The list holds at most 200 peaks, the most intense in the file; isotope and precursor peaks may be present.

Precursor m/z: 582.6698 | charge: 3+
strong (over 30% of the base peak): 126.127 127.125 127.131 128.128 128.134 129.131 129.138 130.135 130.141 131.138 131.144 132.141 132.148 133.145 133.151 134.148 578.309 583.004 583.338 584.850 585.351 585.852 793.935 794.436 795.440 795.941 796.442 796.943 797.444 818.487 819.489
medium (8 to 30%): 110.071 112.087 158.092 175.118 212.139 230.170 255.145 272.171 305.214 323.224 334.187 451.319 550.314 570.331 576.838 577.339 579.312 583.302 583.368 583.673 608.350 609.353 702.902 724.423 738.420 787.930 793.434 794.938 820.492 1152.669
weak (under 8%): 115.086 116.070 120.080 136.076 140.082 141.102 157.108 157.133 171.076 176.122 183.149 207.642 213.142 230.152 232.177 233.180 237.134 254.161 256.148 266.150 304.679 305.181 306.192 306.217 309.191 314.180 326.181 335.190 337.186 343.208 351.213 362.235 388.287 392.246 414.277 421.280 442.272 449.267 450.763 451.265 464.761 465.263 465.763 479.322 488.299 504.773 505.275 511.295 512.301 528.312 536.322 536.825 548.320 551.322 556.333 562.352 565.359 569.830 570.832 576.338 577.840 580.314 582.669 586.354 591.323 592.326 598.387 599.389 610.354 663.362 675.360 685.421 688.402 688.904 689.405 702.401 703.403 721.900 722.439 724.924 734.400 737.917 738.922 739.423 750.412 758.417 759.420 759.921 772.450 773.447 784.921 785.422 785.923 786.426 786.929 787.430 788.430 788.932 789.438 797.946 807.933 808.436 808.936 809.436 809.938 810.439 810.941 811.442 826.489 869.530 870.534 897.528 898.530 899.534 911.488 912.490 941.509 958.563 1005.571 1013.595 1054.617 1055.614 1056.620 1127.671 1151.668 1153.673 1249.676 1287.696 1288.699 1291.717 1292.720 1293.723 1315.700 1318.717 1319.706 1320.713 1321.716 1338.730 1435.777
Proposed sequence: [TMTpro]-SGEPPRPLPPAAPR, probability 99%
Monoisotopic mass: 1744.9909 Da | Matched intensity: 52% | Cleavages seen: 10 of 13 | From protein: Latent-transforming growth factor beta-binding protein 2 (LTBP2, Q14767) | Location: 533-546 | Taxon: Homo sapiens | Measured neutral mass: 1744.988 Da
Assignments:
- 175.118: y1+
- 272.171: y2+
- 343.208: y3+
- 511.295: y5+
- 608.350: y6+
- 304.679: y6++
- 818.487: y8+
- 536.322: y10++
- 584.850: y11++
- 392.246: b1+
- 449.267: b2+
- 578.309: b3+
- 675.360: b4+
- 464.761: b6++
- 569.830: b8++
- 702.401: b11++
- 737.917: b12++
- 157.108: y1-H2O+
- 158.092: y1-NH3+
- 254.161: y2-H2O+
- 255.145: y2-NH3+
- 326.181: y3-NH3+
- 591.323: y6-NH3+
- 1054.617: y10-NH3+
- 1151.668: y11-NH3+
- 576.338: y11-NH3++
- 911.488: b6-NH3+
- 504.773: b7-NH3++
- 550.314: a3+
- 582.669: precursor+++
- 266.150: int PPA
- 337.186: int PPAA
- 351.213: int PPR
- 112.087: imm. R-NH3
- 305.214: tag ion
- 126.127: reporter ion
- 127.125: reporter ion
- 127.131: reporter ion
- 128.128: reporter ion
- 128.134: reporter ion
- 129.131: reporter ion
- 129.138: reporter ion
- 130.135: reporter ion
- 130.141: reporter ion
- 131.138: reporter ion
- 131.144: reporter ion
- 132.141: reporter ion
- 132.148: reporter ion
- 133.145: reporter ion
- 133.151: reporter ion
- 134.148: reporter ion
- 176.122: y1+ M+1
- 256.148: y2-NH3+ M+1
- 306.217: tag ion M+1
- 465.263: b6++ M+1
- 465.763: b6++ M+2
- 505.275: b7-NH3++ M+1
- 551.322: a3+ M+1
- 579.312: b3+ M+1
- 580.314: b3+ M+2
- 609.353: y6+ M+1
- 610.354: y6+ M+2

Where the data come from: The material is from Homo sapiens. Proteolysis was carried out with trypsin. MS2 spectra: HCD, acquired on Orbitrap Exploris 480.